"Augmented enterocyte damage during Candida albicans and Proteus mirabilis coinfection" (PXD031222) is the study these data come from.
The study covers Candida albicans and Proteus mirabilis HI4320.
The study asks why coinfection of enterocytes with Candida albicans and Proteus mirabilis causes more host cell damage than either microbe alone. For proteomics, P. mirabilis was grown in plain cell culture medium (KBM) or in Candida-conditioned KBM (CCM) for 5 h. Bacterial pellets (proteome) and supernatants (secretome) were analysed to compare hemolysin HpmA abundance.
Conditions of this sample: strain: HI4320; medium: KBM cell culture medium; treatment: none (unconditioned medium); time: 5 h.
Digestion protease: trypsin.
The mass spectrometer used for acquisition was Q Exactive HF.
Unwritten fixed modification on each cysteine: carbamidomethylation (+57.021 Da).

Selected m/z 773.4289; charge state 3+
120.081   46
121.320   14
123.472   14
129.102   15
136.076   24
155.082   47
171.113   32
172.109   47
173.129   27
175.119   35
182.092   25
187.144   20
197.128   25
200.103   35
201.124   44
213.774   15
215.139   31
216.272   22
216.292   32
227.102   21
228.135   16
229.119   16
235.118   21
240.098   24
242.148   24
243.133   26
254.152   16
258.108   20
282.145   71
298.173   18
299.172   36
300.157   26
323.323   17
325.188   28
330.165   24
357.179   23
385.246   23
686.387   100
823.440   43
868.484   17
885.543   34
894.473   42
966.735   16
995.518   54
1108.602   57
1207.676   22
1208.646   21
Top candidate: QAVEQISIELVLTAHPTEIAR
Probability: 0.90
Matched intensity: 69%
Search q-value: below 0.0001
Source protein: Phosphoenolpyruvate carboxylase (ppc, B4F183)
Species: Proteus mirabilis
Residues whose order the peaks leave open: Q1-A2, E4-L10, P16-A20
Fragment ions:
y6	686.387
b3-NH3	282.145
y10	1108.602
y9	995.518
a2	172.109
int IS	201.124
y7	823.440
y8	894.473
b3	299.172
b2	200.103
y1	175.119
int AV	171.113
int LT	215.139
int IS-CO	173.129
int AVE	300.157
int IE	243.133
b2-H2O	182.092
int LT-H2O	197.128
int EQ-H2O	240.098
int SIE	330.165
int QI	242.148
int VEQ	357.179
int VLTA	385.246
y11	1207.676
int HP	235.118
int EQ	258.108
int LT-CO	187.144
int VE	229.119